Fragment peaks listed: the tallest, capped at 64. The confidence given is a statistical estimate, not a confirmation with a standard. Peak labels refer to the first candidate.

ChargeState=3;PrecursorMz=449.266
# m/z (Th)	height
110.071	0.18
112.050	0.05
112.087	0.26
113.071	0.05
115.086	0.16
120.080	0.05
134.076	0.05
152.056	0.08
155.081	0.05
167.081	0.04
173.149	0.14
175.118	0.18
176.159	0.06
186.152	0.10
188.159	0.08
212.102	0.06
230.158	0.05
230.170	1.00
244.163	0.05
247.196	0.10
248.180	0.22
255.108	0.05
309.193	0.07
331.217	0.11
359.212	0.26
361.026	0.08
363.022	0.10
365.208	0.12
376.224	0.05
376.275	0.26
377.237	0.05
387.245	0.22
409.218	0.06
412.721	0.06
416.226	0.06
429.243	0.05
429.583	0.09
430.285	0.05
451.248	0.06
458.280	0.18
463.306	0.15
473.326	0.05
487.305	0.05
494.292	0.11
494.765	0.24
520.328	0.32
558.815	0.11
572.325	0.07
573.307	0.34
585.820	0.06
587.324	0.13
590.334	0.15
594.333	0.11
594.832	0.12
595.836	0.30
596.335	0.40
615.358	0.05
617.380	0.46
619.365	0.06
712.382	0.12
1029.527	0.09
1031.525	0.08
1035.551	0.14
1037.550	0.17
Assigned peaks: y1 +K[TMT6plex] 376.275 | y2 +S 463.306 | y3 +G 520.328 | y4 +P 617.380 | y4++ 309.193 | y5++ +R 387.245 | y7++ +VD 494.292 | b1 +[TMT6plex]-E 359.212 | b2 +V 458.280 | b3 +D 573.307 | b4++ +R 365.208 | b4-NH3 712.382 | a1 331.217 | a2 430.285 | immonium R-NH3 112.087 | whole tag 230.170
First choice: [TMT6plex]-EVDRPGSK[TMT6plex] (secure)
Modifications: a TMT 6/10/11-plex tag on the N-terminus and a TMT 6/10/11-plex tag on K8
Calculated monoisotopic mass: 1344.7767 Da
Share of listed intensity explained: 45%
Backbone bonds with an ion: 7 of 7
Protein match: Large ribosomal subunit protein uL3 (RPL3, P39023)
Protein's organism: Homo sapiens
Measured neutral mass: 1344.776 Da
Order taken from the database: none

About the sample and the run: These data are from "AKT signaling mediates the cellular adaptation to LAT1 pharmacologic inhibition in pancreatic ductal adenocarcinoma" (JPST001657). Sample from Homo sapiens. Protein digestion was performed with trypsin. The measurements were made on Q Exactive.